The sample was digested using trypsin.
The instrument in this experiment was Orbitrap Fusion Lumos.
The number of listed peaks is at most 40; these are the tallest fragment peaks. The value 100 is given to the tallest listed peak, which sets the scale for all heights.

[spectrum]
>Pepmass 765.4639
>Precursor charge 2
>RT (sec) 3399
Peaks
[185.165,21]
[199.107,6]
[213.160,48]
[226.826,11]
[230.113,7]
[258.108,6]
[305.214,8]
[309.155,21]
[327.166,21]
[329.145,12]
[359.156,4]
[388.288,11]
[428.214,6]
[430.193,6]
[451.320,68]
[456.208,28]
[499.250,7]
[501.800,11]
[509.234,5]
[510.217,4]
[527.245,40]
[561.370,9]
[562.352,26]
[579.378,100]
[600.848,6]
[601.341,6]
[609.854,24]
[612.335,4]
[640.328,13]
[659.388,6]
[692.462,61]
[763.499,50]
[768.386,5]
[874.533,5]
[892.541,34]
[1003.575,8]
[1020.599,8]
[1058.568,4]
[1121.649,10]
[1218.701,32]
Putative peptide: VLVPTQEAIQK[+304.2071] [confident, 99%]
Modified residues: a TMTpro tag on K11
Monoisotopic mass: 1528.9149 Da
Matched intensity: 92%
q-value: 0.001
Neutral mass: 1528.913 Da
Order taken from the database: V1-L2
Labelled peaks: a(2) at 185.17, int. PT at 199.11, b(2) at 213.16, int. TQ at 230.11, int. QE at 258.11, whole tag at 305.21, int. PTQ-H2O at 309.16, int. PTQ at 327.17, int. QEA at 329.15, int. TQE at 359.16, int. TQEA at 430.19, y(1) at 451.32, int. PTQE at 456.21, y(6)-H2O^2 at 501.80, int. PTQEA at 527.25, y(2)-H2O at 561.37, y(2)-NH3 at 562.35, y(2) at 579.38, y(8)-H2O^2 at 600.85, y(8)-NH3^2 at 601.34, y(8)^2 at 609.85, int. PTQEAI at 640.33, y(9)^2 at 659.39, y(3) at 692.46, y(4) at 763.50, y(5)-H2O at 874.53, y(5) at 892.54, y(6)-NH3 at 1003.58, y(6) at 1020.60, y(7) at 1121.65, y(8) at 1218.70